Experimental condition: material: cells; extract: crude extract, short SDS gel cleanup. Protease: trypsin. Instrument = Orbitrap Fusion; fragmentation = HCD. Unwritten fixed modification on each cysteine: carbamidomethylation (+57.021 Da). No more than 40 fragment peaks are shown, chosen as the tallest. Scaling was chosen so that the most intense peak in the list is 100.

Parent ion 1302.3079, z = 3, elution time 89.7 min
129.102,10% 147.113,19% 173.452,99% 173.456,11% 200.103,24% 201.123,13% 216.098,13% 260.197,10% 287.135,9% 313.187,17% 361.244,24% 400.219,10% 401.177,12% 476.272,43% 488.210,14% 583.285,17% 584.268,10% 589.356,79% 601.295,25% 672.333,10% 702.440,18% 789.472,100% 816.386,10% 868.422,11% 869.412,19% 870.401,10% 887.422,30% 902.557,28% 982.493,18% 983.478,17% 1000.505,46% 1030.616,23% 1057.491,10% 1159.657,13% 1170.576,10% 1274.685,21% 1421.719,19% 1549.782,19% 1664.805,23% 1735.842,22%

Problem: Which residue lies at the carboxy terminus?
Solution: Residue: lysine (K).

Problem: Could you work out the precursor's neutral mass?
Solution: 3903.902 Da, found by subtracting 1.00728 from the m/z and multiplying the difference by 3.

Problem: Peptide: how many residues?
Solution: Residues: 38.

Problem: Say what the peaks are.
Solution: y1 147.113 | y2 260.197 | y3 361.244 | y4 476.272 | y5 589.356 | y6 702.440 | y7 789.472 | y8 902.557 | y9 1030.616 | y10 1159.657 | y11 1274.685 | y12 1421.719 | y14 1549.782 | y15 1664.805 | y16 1735.842 | y16^2 868.422 | b2 216.098 | b3 287.135 | b4 401.177 | b5 488.210 | b6 601.295 | b8 816.386 | b9 887.422 | b10 1000.505 | y1-18 129.102 | b6-18 583.285 | b6-17 584.268 | b9-18 869.412 | b9-17 870.401 | b10-18 982.493 | b10-17 983.478 | internal QA 200.103 | internal SL 201.123 | internal QAI 313.187 | internal LSQA 400.219

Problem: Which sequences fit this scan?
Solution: SQANSLSQAISNANDGVSIAQIADGAM[Oxidation]DEQISILDTIK, probability 99%

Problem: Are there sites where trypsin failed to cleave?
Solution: No, none.

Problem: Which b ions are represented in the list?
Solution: b2, b3, b4, b5, b6, b8, b9 and b10.